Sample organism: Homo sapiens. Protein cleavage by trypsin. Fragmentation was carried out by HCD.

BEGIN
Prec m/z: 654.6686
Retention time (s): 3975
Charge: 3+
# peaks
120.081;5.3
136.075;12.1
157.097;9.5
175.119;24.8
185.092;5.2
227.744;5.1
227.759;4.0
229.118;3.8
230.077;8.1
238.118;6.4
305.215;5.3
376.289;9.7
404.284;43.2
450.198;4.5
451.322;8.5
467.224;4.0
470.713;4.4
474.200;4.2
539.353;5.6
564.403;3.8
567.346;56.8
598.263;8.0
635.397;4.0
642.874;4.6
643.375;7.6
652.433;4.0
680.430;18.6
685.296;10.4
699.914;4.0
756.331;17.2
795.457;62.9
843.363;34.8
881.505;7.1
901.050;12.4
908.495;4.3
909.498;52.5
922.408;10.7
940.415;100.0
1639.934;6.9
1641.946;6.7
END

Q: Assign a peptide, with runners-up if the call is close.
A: [TMTpro]-VYLDNLPSASMYER
Est. probability: 0.99

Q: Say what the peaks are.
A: {"940.42": "y8", "795.46": "b4", "567.35": "b2", "909.50": "b5", "404.28": "b1", "843.36": "y7", "175.12": "y1", "680.43": "b3", "756.33": "y6", "136.08": "Imm-Y", "922.41": "y8-18", "685.30": "y5", "376.29": "a1", "157.10": "int. PS-28", "230.08": "int. DN", "598.26": "y4", "881.51": "a5", "539.35": "a2", "305.22": "whole tag", "185.09": "int. PS", "450.20": "y3-17", "470.71": "y8^2", "474.20": "int. PSASM", "652.43": "a3", "467.22": "y3", "229.12": "int. LD"}

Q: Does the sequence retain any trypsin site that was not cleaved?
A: Missed sites: 0.

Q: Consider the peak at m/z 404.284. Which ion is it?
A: m/z 404.284 represents b1, namely the first residue (V), charge 1+.

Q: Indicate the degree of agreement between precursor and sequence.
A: The mass error is -2.5 ppm, as the calculated m/z is 654.6702.